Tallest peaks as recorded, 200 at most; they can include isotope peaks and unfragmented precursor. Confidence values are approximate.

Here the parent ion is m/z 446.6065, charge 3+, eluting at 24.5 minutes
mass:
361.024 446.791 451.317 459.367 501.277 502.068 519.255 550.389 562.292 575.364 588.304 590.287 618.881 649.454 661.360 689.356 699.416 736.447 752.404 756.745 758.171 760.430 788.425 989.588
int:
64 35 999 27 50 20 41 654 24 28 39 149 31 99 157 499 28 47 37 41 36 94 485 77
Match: TSSSRAVVVK[+304.2071]
Conf.: almost certain, 99%
Modified residues: a TMTpro tag on K10
Monoisotopic mass: 1336.7999 Da
Precursor error: -1.7 ppm
Bonds covered: 7 of 9
Species: Homo sapiens
Precursor neutral mass: 1336.798 Da
Stretches of unproven order: S3-R5
Explained peaks: 451.317 y1, 519.255 b5, 550.389 y2, 562.292 a6, 575.364 y8^2, 590.287 b6, 618.881 y9^2, 649.454 y3, 661.360 a7, 689.356 b7, 760.430 a8, 788.425 b8

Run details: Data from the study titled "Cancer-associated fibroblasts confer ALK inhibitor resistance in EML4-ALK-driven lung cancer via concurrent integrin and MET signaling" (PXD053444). Sample from Homo sapiens. Conditions of this sample: run type: fraction series; extract: whole proteome (no phospho-enrichment); tmt channels: vehicle (DMSO) or ALK inhibitor (AL1), monoculture or coculture with fibroblasts, 4 replicates each; fraction: 09. Digestion was done with trypsin. The experiment used Q Exactive as its mass spectrometer.